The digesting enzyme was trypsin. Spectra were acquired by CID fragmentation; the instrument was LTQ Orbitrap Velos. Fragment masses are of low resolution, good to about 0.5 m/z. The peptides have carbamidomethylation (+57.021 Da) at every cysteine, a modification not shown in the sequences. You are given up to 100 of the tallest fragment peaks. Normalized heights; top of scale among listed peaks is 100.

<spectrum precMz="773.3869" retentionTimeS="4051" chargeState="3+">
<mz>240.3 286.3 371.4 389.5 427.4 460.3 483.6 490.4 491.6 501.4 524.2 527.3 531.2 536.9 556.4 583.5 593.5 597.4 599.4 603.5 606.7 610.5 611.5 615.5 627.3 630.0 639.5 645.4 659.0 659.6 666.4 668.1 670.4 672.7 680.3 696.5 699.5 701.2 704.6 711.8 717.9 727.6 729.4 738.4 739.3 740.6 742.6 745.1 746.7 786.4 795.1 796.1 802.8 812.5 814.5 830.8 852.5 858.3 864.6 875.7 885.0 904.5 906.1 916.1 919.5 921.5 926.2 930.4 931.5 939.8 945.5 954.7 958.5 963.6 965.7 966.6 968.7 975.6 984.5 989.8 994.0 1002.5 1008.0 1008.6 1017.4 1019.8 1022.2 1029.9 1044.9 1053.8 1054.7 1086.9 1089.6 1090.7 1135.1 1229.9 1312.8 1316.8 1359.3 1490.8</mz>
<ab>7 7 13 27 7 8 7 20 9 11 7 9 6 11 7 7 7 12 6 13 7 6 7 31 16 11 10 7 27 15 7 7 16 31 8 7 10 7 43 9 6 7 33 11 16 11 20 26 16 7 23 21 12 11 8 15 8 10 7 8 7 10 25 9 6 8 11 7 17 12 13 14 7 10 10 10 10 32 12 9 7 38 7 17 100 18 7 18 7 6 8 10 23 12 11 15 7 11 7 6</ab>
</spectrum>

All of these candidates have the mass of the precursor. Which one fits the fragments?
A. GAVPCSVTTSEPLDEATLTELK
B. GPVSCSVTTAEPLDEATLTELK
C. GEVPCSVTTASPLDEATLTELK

Option C: GEVPCSVTTASPLDEATLTELK.

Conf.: very strong, 99%
Peak annotations: y4 = 490.4, y5 = 603.5, y6 = 704.6, y9 = 1019.8, y11 = 1229.9, y11++ = 615.5, y12 = 1316.8, y12++ = 659.0, y14++ = 745.1, y18++ = 968.7, y19++ = 1017.4, b3 = 286.3, b7 = 729.4, b9 = 931.5, b10 = 1002.5, b11 = 1089.6, b19++ = 965.7, b21++ = 1086.9, b8-H2O = 812.5, b10-H2O = 984.5, b18-H2O++ = 906.1, b11 isotope = 1090.7